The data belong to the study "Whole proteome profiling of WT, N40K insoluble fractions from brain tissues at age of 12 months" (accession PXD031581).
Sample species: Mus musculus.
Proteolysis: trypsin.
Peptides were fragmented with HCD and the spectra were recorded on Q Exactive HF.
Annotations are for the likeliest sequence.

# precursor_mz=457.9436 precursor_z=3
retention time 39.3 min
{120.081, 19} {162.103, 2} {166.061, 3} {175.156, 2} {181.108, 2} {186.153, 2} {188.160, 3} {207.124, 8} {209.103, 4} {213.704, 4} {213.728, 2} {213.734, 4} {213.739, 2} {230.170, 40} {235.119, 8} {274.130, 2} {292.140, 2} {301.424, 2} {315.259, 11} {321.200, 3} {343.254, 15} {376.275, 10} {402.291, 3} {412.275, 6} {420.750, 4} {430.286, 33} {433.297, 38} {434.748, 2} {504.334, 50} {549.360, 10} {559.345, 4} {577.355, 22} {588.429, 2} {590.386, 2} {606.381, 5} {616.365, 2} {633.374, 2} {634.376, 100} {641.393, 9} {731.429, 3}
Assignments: [(120.081, "immonium F"), (181.108, "internal-HA-CO"), (207.124, "internal-PH-CO"), (209.103, "internal-HA"), (230.170, "cleaved tag"), (235.119, "internal-PH"), (292.140, "internal-GPH"), (315.259, "a1"), (321.200, "y4²⁺"), (343.254, "b1"), (376.275, "y1"), (402.291, "a2"), (412.275, "b2-H2O"), (430.286, "b2"), (433.297, "y2"), (434.748, "b6²⁺"), (504.334, "y3"), (549.360, "a3"), (559.345, "b3-H2O"), (577.355, "b3"), (606.381, "a4"), (616.365, "b4-H2O"), (634.376, "b4"), (641.393, "y4"), (731.429, "b5")]
Putative peptide: [TMT6plex]-ISFGPHAGK[TMT6plex]
Reliability: very high, 99%
Lower-ranked matches: none
Explained intensity: 92%
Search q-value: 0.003
Residues the ladder does not order: none